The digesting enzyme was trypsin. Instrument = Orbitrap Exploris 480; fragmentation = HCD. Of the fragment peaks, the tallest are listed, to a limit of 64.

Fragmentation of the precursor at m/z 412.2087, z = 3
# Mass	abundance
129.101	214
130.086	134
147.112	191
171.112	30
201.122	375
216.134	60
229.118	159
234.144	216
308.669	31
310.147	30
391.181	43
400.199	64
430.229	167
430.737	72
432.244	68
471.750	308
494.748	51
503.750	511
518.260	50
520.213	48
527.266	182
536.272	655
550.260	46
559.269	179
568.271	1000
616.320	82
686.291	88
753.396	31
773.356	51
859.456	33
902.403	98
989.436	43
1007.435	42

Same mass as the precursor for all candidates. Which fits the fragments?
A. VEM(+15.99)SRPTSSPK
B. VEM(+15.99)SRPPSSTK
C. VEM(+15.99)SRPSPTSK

Answer: C

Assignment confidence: firm, 99%
Marked peaks:
ion	m/z
y1-H2O+	129.101
y1-NH3+	130.086
y1+	147.112
a2+	201.122
y2-H2O+	216.134
b2+	229.118
y2+	234.144
y6++	308.669
b5++	310.147
y8++	430.229
y4+	432.244
y9-CH4SO++	471.750
y9-H2O++	494.748
y9++	503.750
internal EM(+15.99)SR	520.213
y10-CH4SO++	536.272
y10-H2O++	559.269
y10++	568.271
y6+	616.320
y8+	859.456